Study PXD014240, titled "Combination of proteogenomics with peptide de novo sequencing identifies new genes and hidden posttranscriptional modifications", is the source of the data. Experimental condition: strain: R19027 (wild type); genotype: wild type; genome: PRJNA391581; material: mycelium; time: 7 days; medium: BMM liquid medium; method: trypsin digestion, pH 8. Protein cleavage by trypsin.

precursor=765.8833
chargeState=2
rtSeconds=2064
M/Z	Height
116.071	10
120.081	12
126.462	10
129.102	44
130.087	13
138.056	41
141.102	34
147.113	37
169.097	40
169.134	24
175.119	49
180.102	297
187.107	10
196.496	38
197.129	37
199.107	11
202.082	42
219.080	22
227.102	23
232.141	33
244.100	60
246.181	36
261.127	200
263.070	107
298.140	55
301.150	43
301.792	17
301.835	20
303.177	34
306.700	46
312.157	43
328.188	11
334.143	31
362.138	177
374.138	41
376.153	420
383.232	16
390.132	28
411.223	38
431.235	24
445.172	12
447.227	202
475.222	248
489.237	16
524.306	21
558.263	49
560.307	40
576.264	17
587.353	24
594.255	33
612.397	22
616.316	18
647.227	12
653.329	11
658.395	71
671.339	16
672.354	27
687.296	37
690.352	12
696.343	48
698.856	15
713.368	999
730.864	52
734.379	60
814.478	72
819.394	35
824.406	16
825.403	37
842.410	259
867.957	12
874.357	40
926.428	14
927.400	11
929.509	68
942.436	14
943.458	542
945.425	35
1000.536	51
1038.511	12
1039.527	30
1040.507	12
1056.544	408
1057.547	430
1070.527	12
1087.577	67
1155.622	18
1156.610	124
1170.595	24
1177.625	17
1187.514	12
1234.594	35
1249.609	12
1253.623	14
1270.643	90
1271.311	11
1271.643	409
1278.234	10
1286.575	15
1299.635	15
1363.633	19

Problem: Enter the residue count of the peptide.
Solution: Length: 14 residues.

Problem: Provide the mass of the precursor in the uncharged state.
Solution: 1529.752 Da, where the mass equals 2 times (m/z − 1.00728).

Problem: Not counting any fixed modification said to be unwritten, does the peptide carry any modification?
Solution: Yes, the peptide is modified: oxidation on M2.

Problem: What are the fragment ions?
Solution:
y_1	175.119
y_2	232.141
y_3	303.177
y_4	431.235
y_6	616.316
y_7	713.368
y_8	842.410
y_9	943.458
y_10	1056.544
y_12	1270.643
b_2	261.127
b_3	376.153
b_4	475.222
b_12	1299.635
y_7-NH3	696.343
y_8-H2O	824.406
y_9-NH3	926.428
y_12-NH3	1253.623
b_2-CH4SO	197.129
b_3-CH4SO	312.157
b_4-CH4SO	411.223
b_5-CH4SO	524.306
b_6-H2O	671.339
a_4	447.227
int. EP-CO	199.107
int. EP	227.102
int. M(ox)D	263.070
int. DVL	328.188
int. M(ox)DV	362.138
y_10 M+1	1057.547

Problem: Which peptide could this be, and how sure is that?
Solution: IM(ox)DVLTEPGQQAGR - 99%
Likely also present: SVATYDKAPEM(ox)SADGVANQVVK/3 at m/z 766.04, with y_1 147.113, b_2 187.107, y_2 246.181, y_5 587.353, y_8 814.478, y_9 929.509, y_10 1000.536, y_11 1087.577